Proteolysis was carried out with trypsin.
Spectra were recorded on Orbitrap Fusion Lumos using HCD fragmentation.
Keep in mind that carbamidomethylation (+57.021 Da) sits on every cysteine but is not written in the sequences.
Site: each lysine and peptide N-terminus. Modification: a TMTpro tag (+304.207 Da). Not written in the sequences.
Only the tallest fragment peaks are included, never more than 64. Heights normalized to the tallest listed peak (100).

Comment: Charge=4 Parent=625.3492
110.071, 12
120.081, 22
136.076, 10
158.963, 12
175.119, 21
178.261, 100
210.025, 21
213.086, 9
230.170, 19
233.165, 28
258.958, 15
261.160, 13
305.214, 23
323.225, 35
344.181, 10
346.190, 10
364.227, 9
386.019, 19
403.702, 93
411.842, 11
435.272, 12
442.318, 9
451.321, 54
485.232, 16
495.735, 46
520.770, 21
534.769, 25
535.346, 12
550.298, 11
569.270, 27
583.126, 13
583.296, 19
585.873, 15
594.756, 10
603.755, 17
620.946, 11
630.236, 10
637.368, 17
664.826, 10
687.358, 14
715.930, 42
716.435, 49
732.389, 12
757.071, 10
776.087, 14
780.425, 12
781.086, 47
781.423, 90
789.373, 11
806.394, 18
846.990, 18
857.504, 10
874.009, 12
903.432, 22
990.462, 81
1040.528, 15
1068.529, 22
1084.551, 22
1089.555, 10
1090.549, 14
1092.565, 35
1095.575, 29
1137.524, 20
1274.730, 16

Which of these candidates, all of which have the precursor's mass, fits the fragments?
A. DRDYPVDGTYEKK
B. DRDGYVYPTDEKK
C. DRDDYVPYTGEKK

C. How many b and y ions match? 4 for A, 3 for B and 14 for C.

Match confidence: very strong
Peak assignments: 403.702 is b_4²⁺, 451.321 is y_1, 716.435 is y_7²⁺ M+1, 715.930 is y_7²⁺, 534.769 is b_6²⁺, 305.214 is tag ion, 1068.529 is b_6, 583.296 is b_7²⁺, 846.990 is y_9²⁺, 806.394 is b_4, 485.232 is b_5²⁺, 585.873 is y_5²⁺, 1040.528 is a_6, 535.346 is y_4²⁺, 789.373 is b_4-NH3, 136.076 is Imm-Y, 664.826 is b_8²⁺, 346.190 is b_3²⁺, 442.318 is y_2²⁺